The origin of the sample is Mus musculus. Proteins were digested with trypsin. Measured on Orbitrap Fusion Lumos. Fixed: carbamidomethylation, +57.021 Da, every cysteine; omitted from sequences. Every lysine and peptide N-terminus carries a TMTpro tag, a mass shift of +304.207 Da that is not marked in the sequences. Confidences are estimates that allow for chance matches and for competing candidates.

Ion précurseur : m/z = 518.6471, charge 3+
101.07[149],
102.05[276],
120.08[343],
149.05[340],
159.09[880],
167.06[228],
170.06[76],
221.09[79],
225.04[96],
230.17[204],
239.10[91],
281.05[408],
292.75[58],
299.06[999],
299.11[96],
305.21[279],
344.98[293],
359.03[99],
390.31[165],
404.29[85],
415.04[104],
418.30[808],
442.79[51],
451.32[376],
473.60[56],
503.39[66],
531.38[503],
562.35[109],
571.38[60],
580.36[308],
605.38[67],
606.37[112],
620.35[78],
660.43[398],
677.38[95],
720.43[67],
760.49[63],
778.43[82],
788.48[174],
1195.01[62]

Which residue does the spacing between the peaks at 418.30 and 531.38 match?
Gap of 113.08 observed, consistent with residue mass 113.08 for leucine or isoleucine (L/I).

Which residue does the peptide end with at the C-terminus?
Lysine (K)

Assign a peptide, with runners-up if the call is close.
LLEQWEK
Confidence: secure, 99%

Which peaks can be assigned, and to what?
imm(Q) 101.07, imm(E) 102.05, imm(W) 159.09, intact tag 305.21, a1 390.31, b1 418.30, y1 451.32, a2 503.39, b2 531.38, y2-H2O 562.35, y2 580.36, b3 660.43, a4 760.49, b4 788.48

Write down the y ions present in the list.
y1 and y2.

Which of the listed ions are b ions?
b1, b2, b3 and b4.

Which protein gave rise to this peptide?
LRP chaperone MESD (Mesd, Q9ERE7), residues 57 to 63; it is shared, with other genes numbering 1.

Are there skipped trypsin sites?
No site was missed.